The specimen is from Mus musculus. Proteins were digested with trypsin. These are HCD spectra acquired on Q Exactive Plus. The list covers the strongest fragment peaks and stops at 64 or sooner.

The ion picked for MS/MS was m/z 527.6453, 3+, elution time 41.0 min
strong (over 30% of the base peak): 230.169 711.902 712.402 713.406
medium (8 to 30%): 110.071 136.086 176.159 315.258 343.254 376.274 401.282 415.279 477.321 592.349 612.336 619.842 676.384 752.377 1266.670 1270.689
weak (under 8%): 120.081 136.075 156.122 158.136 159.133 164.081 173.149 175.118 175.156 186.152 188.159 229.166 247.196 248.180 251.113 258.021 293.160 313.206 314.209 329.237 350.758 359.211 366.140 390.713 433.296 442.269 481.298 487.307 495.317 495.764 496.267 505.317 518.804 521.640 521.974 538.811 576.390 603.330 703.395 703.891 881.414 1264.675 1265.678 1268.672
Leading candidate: (+229.16)-IK(+229.16)EC(+57.02)SEK(+229.16)
Posterior probability: 99%
PTMs: a TMT 6/10/11-plex tag on the N-terminus, a TMT 6/10/11-plex tag on K2, carbamidomethylation on C4 and a TMT 6/10/11-plex tag on K7; Calculated monoisotopic mass: 1579.9212 Da; Precursor error: -4.5 ppm; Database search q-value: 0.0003; Protein match: Cytoskeleton-associated protein 5 (Ckap5, A2AGT5); Species: Mus musculus; Order not shown by the fragments: none
Ions assigned: 376.274: y1 | 505.317: y2 | 592.349: y3 | 752.377: y4 | 881.414: y5 | 619.842: y6^2 | 343.254: b1 | 350.758: b2^2 | 415.279: b3^2 | 538.811: b5^2 | 603.330: b6^2 | 487.307: y2-H2O | 315.258: a1 | 521.640: p-H2O^3 | 521.974: p-NH3^3 | 230.169: tag ion